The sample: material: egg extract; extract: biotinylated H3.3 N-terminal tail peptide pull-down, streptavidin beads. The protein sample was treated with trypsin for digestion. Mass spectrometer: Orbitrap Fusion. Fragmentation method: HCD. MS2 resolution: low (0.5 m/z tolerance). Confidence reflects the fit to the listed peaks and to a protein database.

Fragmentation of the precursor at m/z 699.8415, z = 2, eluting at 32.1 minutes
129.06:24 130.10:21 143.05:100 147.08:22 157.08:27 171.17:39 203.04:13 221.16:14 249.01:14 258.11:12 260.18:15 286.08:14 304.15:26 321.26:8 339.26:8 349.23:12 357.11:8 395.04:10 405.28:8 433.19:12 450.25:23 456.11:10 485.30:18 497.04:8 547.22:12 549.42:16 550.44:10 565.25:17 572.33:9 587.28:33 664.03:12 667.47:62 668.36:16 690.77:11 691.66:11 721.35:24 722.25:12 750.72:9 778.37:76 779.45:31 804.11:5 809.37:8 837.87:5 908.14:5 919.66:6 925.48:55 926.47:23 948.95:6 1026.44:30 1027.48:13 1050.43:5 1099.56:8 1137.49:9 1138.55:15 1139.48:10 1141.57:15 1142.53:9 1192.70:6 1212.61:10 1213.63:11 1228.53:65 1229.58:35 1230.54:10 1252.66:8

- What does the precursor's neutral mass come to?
  With 1.00728 as the proton mass, (m/z − 1.00728) × 2 = 1397.668 Da.

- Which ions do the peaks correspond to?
  147.08 y1
349.23 y3
450.25 y4
565.25 y5
721.35 y7
778.37 y8
925.48 y9
1026.44 y10
1141.57 y11
1228.53 y12
171.17 b2
258.11 b3
1050.43 b11
1252.66 b13
129.06 y1-H2O
433.19 y4-NH3
547.22 y5-H2O
456.11 b5-H2O
143.05 a2
690.77 prec-H2O++
722.25 y7 isotope
779.45 y8 isotope
926.47 y9 isotope
1027.48 y10 isotope
1142.53 y11 isotope
1229.58 y12 isotope

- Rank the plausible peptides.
  AVSDTFGGVDTTTK (very high)

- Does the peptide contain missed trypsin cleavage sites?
  None were missed.